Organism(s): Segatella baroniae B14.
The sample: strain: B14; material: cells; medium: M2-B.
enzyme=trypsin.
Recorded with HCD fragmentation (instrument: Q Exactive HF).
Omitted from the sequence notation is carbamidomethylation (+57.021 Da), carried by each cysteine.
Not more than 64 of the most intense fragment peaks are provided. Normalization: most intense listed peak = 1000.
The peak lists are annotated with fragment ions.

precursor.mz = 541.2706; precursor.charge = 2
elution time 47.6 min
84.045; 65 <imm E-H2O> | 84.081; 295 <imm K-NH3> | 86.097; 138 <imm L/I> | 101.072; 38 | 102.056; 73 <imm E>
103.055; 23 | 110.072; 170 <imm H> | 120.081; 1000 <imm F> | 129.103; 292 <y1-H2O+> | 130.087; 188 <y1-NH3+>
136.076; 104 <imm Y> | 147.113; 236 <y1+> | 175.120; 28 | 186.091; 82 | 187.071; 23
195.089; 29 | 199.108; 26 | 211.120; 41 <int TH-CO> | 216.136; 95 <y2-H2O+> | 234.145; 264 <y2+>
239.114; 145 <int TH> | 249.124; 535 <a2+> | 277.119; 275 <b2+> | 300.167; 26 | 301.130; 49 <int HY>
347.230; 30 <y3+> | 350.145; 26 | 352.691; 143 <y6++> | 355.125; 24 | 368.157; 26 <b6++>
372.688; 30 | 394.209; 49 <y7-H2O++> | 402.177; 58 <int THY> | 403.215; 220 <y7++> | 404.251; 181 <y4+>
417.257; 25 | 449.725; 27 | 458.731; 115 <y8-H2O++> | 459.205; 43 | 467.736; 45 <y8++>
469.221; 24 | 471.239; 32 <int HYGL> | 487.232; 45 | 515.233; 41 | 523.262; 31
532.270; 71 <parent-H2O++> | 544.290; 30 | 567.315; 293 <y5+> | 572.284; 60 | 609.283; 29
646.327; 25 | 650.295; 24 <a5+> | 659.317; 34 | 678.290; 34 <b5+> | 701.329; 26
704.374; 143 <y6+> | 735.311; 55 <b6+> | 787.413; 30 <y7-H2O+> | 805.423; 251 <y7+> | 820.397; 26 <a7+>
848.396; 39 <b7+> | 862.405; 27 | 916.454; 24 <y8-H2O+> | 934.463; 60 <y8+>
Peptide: FETHYGLSK - very strong
Modified residues: none; Formula: C50H72N12O15; Error: +2.4 ppm; Share of listed intensity explained: 88%; Protein: Galactokinase (galK, D8DYQ9); Residues: 300-308; Protein's organism: Segatella baroniae; Peptide ends: one end was not made by the enzyme